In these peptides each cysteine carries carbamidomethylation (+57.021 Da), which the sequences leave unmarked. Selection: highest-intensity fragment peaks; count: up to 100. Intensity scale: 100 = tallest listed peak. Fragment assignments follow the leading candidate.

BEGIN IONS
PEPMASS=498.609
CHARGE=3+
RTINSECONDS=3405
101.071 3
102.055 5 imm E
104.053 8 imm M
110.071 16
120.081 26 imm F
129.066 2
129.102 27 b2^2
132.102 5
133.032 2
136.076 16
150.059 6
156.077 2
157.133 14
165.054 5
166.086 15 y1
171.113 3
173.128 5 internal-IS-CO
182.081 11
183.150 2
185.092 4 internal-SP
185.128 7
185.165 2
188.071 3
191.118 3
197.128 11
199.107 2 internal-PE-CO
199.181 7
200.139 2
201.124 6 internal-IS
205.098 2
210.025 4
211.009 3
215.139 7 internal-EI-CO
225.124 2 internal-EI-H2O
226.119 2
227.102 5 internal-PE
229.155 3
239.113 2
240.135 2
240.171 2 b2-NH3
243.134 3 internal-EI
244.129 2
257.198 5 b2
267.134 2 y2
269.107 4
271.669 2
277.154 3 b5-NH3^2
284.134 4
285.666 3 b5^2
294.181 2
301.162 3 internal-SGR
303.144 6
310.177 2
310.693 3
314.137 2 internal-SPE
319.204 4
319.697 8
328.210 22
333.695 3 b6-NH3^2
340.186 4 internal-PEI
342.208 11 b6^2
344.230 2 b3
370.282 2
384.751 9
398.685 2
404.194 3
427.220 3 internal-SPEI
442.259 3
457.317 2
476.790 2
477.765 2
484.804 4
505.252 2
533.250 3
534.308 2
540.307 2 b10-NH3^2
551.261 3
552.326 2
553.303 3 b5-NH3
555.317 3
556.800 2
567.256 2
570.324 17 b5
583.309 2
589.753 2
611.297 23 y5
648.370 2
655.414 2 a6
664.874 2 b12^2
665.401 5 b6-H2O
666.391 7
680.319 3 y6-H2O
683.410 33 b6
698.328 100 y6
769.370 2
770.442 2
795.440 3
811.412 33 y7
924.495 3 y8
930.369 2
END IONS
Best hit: KKSPEIISGRMTF (prob. 99%)
Mods: none
Molecular formula: C66H112N18O19S
Calculated monoisotopic mass: 1492.8072 Da
Share of listed intensity explained: 59%
Cleavages seen: 8 of 12
From protein: Mitochondrial pyruvate carrier 1 (MPC1, Q9Y5U8)
Position in protein: 45-57
Taxon: Homo sapiens
Observed mass: 1492.805 Da
Specificity: one end was not made by the enzyme
Stretches of unproven order: P4-E5, G9-M11

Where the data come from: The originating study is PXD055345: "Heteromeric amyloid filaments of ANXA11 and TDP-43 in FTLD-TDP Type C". The sample was prepared from Homo sapiens. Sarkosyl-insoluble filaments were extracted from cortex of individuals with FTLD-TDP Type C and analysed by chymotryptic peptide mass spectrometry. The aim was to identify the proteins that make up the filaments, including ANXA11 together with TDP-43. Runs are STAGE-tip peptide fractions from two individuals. Conditions of this sample: material: prefrontal cortex, sarkosyl-insoluble filament extract; clinical group: FTLD-TDP type C; extract: sarkosyl-insoluble, chymotrypsin digest; fraction: 1. Digestion enzyme: chymotrypsin. Instrument used: Q Exactive Plus. Fragmentation used: HCD.